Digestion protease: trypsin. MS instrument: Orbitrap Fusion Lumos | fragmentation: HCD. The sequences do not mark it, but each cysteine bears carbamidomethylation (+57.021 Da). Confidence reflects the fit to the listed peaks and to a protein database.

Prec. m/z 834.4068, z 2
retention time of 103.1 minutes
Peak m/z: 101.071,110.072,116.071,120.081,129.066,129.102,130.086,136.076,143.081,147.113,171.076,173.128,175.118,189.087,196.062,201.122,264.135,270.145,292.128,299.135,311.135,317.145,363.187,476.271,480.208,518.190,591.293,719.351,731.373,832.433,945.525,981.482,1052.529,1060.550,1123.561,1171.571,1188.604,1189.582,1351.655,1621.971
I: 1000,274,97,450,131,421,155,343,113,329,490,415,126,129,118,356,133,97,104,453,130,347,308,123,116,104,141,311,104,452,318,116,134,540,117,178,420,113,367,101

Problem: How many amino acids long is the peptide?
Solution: Peptide length = 14 residues.

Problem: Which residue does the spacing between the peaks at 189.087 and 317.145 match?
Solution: The step is 128.058; glutamine (Q) has residue mass 128.059 and matches it.

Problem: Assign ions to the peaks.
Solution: 147.113: y1 +K | 363.187: y3 +SE | 476.271: y4 +L | 591.293: y5 +D | 719.351: y6 +Q | 832.433: y7 +L | 945.525: y8 +L | 1060.550: y9 +D | 1188.604: y10 +Q | 1351.655: y11 +Y | 189.087: b2 +ST | 317.145: b3 +Q | 480.208: b4 +Y | 129.102: y1-H2O | 130.086: y1-NH3 | 1171.571: y10-NH3 | 171.076: b2-H2O | 299.135: b3-H2O | 173.128: LS-CO internal | 201.122: LS internal | 264.135: QY-CO internal | 292.128: QY internal | 101.071: Q immonium | 136.076: Y immonium

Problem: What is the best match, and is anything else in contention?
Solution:
1) STQYQDLLQDLSEK (prob. 0.99)